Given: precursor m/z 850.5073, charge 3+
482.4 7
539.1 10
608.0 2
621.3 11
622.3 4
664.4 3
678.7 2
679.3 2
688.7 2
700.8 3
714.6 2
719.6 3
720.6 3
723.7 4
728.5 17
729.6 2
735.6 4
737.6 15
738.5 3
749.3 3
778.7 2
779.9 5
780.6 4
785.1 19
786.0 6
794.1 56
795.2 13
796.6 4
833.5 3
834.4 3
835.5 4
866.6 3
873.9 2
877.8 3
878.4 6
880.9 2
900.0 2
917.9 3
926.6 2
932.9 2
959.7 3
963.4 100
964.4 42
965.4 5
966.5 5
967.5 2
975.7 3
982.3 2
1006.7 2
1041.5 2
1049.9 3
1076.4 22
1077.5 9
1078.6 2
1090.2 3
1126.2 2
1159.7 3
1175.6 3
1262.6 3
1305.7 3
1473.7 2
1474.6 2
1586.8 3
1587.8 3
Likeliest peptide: APLPEIKPTVIQSVLPAPVNIGPAK
Conf.: 90%
Alternatives: none
Modified residues: none
Formula: C119H201N29O32
Theoretical neutral mass: 2548.4992 Da
Share of listed intensity explained: 69%
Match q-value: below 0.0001
Species: Bemisia tabaci
Order taken from the database: A1-I6, P8-I11, P16-A17, V19-K25
Peak labels:
482.4 7 ?
539.1 10 y_11 2+
608.0 2 ?
621.3 11 b_6
622.3 4 b_6 isotope
664.4 3 ?
678.7 2 ?
679.3 2 ?
688.7 2 ?
700.8 3 ?
714.6 2 ?
719.6 3 ?
720.6 3 ?
723.7 4 ?
728.5 17 b_14-H2O 2+
729.6 2 ?
735.6 4 ?
737.6 15 b_14 2+
738.5 3 ?
749.3 3 b_7
778.7 2 ?
779.9 5 ?
780.6 4 ?
785.1 19 b_15-H2O 2+ or b_15-NH3 2+
786.0 6 ?
794.1 56 b_15 2+
795.2 13 ?
796.6 4 ?
833.5 3 ?
834.4 3 ?
835.5 4 ?
866.6 3 ?
873.9 2 ?
877.8 3 b_17 2+
878.4 6 ?
880.9 2 ?
900.0 2 ?
917.9 3 ?
926.6 2 b_18 2+
932.9 2 ?
959.7 3 ?
963.4 100 y_10
964.4 42 y_10 isotope
965.4 5 ?
966.5 5 ?
967.5 2 ?
975.7 3 ?
982.3 2 ?
1006.7 2 ?
1041.5 2 ?
1049.9 3 ?
1076.4 22 y_11
1077.5 9 y_11 isotope
1078.6 2 ?
1090.2 3 ?
1126.2 2 ?
1159.7 3 b_11
1175.6 3 y_12
1262.6 3 y_13
1305.7 3 ?
1473.7 2 b_14
1474.6 2 ?
1586.8 3 b_15
1587.8 3 b_15 isotope

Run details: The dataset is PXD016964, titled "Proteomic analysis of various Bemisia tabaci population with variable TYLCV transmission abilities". The sample material stems from Bemisia tabaci. Whole-body proteomes of nine laboratory-reared whitefly populations from two cryptic species (MEAM1 and MED) differing in their ability to transmit Tomato yellow leaf curl virus were compared. The aim was to find insect and bacterial symbiont proteins associated with efficient virus transmission, with three biological and three technical replicates per population. Digestion protease: trypsin. Measured on LTQ Orbitrap Velos. Fragment m/z values are accurate only to about 0.5.